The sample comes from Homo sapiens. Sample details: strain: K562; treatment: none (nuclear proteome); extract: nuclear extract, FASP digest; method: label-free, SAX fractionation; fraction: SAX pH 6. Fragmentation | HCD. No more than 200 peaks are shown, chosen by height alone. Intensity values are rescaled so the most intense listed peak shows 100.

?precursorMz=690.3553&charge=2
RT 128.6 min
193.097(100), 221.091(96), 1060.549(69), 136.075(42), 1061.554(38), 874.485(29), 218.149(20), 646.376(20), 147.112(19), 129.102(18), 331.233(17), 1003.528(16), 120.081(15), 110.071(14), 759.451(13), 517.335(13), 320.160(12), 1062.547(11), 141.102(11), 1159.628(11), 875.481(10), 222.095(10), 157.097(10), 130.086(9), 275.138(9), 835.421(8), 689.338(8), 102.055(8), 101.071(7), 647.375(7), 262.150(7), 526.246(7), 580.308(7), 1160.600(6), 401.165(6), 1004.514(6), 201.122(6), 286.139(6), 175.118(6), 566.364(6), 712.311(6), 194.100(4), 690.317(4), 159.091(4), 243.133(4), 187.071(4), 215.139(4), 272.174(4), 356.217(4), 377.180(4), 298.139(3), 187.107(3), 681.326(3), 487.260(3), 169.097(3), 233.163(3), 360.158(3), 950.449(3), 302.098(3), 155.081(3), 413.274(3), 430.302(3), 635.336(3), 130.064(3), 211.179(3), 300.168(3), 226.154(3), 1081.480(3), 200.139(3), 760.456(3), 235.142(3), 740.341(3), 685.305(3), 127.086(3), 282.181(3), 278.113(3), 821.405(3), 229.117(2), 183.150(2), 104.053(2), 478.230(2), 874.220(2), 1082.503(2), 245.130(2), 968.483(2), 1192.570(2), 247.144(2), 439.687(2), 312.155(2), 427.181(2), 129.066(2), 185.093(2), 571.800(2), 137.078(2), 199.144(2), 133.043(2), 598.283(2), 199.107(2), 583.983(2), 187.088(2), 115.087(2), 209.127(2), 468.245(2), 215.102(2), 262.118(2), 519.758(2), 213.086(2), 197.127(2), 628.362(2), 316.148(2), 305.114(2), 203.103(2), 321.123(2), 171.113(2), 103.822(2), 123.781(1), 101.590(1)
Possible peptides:
1) GYVGEDIESVIAK | secure
Chemical formula: C61H98N14O22 | Error: -1.4 ppm | Share of listed intensity explained: 70% | Bond coverage: 11 of 12 | Source protein: ATP-dependent clpX-like chaperone, mitochondrial (CLPX, O76031) | Residues: 326-338 | Protein's organism: Homo sapiens | Neutral mass: 1378.696 Da | Residues the ladder does not order: G1-Y2
Peak annotations:
y1	147.112
y2	218.149
y3	331.233
y4	430.302
y5	517.335
y6	646.376
y7	759.451
y8	874.485
y9	1003.528
y10	1060.549
y11^2	580.308
b2	221.091
b3	320.160
b4	377.180
y1-H2O	129.102
y1-NH3	130.086
y2-H2O	200.139
y2-NH3	201.122
y4-NH3	413.274
y6-H2O	628.362
y11-NH3^2	571.800
a2	193.097
internal VG	157.097
internal SV-H2O	169.097
internal GE	187.071
internal SV	187.107
internal IE-CO	215.139
internal DI	229.117
internal IE	243.133
internal VGE	286.139
internal ESV-H2O	298.139
internal GED	302.098
internal ESV	316.148
internal VGED	401.165
immonium E	102.055
immonium Y	136.075
immonium Y 13C	137.078
a2 13C	194.100
b2 13C	222.095
y6 13C	647.375
y7 13C	760.456
y8 13C	875.481
y10 13C	1061.554